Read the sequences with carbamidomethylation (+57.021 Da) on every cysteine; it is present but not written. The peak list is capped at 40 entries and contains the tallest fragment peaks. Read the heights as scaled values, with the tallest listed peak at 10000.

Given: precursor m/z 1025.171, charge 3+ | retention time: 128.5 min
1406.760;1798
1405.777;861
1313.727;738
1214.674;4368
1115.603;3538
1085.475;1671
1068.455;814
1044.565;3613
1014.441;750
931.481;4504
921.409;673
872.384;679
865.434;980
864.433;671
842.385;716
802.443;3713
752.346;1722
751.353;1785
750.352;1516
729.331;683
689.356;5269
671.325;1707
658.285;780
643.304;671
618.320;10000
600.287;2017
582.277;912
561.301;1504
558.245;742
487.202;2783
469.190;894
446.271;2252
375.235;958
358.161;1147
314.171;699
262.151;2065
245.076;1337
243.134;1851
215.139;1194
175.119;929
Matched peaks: y1 175.119, y2 262.151, y3 375.235, y4 446.271, y5 561.301, y6 618.320, y7 689.356, y8 802.443, y9 931.481, y10 1044.565, y11 1115.603, y12 1214.674, b2 243.134, b3 358.161, b4 487.202, b5 600.287, b6 671.325, b8 842.385, b10 1014.441, b11 1085.475, b4-H2O 469.190, b5-H2O 582.277, b11-NH3 1068.455, a2 215.139, internal-DE 245.076, internal-EIA 314.171
Candidate: EIDEIAGNGDAPTFDNTVVALEIAGDALSR
Estimated confidence: very high
Lower-ranked matches: nothing close
Formula: C131H209N35O50
Calculated monoisotopic mass: 3072.4888 Da
Share of listed intensity explained: 81%
Cleavages seen: 20 of 29

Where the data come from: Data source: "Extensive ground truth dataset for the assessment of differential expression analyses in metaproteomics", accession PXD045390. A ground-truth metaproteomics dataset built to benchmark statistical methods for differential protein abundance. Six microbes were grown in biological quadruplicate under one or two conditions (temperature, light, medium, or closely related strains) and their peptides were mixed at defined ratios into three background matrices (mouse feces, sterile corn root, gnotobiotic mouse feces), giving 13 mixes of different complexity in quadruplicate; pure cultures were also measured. Cleavage enzyme: trypsin. Acquired on Orbitrap Exploris 480 with HCD.